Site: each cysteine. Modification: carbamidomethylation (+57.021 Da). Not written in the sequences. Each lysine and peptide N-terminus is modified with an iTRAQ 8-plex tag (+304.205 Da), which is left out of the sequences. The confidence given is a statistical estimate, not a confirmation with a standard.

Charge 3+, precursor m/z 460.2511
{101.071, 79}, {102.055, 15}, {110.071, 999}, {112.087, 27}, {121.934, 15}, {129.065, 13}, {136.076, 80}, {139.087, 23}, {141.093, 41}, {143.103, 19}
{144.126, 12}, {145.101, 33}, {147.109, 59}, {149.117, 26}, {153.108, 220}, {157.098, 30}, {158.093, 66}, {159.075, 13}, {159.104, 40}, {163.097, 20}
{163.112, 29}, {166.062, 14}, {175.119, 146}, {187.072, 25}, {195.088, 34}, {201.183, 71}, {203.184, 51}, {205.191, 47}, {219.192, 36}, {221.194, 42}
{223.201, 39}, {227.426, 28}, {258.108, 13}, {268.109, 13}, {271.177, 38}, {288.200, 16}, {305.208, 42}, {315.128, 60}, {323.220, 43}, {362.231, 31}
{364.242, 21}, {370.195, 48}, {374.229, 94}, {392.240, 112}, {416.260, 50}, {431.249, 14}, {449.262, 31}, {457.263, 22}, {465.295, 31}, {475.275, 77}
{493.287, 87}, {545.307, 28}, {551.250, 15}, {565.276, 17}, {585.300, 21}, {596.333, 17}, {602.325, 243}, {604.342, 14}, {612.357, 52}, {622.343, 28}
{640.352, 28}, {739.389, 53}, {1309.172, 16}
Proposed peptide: STFHGEQLR
Estimated confidence: 99%
Chemical formula: C53[13C]7H95N18[15N]O18
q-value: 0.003
Measured neutral mass: 1377.731 Da
Peak annotations: [(101.071, "Imm-Q"), (102.055, "Imm-E"), (110.071, "Imm-H"), (112.087, "Imm-R-NH3"), (158.093, "y1-NH3"), (159.075, "int GE-CO"), (175.119, "y1"), (187.072, "int GE"), (195.088, "int HG"), (258.108, "int EQ"), (271.177, "y2-NH3"), (288.200, "y2"), (315.128, "int GEQ"), (370.195, "y6^2"), (392.240, "b1"), (416.260, "y3"), (465.295, "a2"), (475.275, "b2-H2O"), (493.287, "b2"), (545.307, "y4"), (585.300, "y5-NH3"), (602.325, "y5"), (612.357, "a3"), (622.343, "b3-H2O"), (640.352, "b3"), (739.389, "y6")]

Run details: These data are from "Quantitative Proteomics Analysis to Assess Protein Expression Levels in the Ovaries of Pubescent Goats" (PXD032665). The sample analysed here came from Capra hircus. Sample details: strain: Anhui white goat; material: ovary; itraq mix: prepubertal and pubertal ovaries. The digesting enzyme was trypsin. The mass spectrometer used for acquisition was Q Exactive HF.